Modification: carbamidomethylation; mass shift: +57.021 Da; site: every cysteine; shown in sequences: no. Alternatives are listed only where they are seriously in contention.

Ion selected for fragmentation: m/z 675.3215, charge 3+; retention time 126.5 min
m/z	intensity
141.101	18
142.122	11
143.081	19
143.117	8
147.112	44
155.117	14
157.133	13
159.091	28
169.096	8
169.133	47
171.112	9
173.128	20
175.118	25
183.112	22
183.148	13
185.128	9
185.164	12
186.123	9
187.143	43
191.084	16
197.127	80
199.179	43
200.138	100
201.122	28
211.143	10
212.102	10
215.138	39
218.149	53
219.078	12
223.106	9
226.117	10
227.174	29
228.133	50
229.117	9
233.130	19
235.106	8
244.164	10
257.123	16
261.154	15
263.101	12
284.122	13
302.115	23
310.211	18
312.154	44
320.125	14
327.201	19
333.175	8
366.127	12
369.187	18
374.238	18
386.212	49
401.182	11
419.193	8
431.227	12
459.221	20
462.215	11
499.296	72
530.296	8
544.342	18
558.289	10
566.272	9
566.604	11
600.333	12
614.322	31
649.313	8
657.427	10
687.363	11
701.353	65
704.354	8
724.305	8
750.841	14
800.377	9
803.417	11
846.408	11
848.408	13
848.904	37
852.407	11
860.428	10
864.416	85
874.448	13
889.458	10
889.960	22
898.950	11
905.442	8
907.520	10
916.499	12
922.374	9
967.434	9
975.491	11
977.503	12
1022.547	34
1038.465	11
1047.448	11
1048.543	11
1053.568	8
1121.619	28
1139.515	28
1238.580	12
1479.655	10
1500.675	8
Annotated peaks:
ion	m/z
y1 +R	175.118
y3 +PN	386.212
y4 +L	499.296
y5 +D	614.322
y6 +S	701.353
y7 +Y	864.416
y8 +I	977.503
y9 +A	1048.543
b2 +SM	219.078
b3 +T	320.125
b4 +V	419.193
b9	1047.448
y3-NH3	369.187
y7-H2O	846.408
b3-H2O	302.115
b4-H2O	401.182
a2	191.084
internal YSD	366.127
immonium W	159.091
Candidates:
#1 SMTVQQWDAIYSDLPNR	99%
Elemental formula: C88H134N24O29S | Precursor mass error: -2.1 ppm | Matched intensity: 26% | Cleavages seen: 11 of 16 | Protein match: Phosphoacetylglucosamine mutase (PGM3, A0A671WXV4) | Protein positions: 442-458 | Measured neutral mass: 2022.943 Da | Order not fixed by the main ion series: S1-M2, Q5-D8, P15-N16

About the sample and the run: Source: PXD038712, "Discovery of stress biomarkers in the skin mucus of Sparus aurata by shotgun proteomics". This sample is of Sparus aurata origin. The sample: material: skin mucus; treatment: hypoxia. The protease used was trypsin. These spectra were measured on Q Exactive.